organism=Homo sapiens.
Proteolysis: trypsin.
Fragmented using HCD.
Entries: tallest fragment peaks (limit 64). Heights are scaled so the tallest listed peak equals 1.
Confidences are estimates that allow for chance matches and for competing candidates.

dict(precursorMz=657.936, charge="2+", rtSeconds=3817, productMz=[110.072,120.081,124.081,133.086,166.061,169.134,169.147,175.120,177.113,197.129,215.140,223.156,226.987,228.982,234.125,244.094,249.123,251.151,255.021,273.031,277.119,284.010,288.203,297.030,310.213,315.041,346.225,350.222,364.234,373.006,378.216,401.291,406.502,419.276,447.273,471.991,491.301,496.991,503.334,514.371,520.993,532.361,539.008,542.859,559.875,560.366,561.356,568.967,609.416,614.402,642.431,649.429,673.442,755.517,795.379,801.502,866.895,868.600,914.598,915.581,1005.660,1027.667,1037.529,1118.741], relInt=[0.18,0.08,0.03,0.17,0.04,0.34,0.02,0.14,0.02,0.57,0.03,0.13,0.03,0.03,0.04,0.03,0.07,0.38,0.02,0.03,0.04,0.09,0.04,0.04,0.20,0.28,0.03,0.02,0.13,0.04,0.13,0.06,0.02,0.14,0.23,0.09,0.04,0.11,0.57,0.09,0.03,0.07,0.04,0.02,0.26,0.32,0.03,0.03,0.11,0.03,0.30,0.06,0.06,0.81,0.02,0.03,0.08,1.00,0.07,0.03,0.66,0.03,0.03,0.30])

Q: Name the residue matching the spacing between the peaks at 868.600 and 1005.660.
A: Gap: 137.060 | Match: histidine (H) | Residue mass: 137.059

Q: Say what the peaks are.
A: 110.07 immonium H | 169.13 a2 | 175.12 y1 | 197.13 b2 | 223.16 internal-LH-CO | 251.15 internal-LH | 288.20 y2 | 310.21 b3 | 350.22 internal-VLH | 364.23 internal-LHL | 401.29 y3 | 419.28 a4 | 447.27 b4 | 503.33 y8++ | 514.37 y4 | 559.88 y9++ | 609.42 y10++ | 642.43 y5 | 649.43 prec-NH3++ | 673.44 b6 | 755.52 y6 | 801.50 b7 | 868.60 y7 | 1005.66 y8 | 1027.67 b9 | 1118.74 y9

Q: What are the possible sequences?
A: PVLHLLQLLLR
Estimated probability: 0.99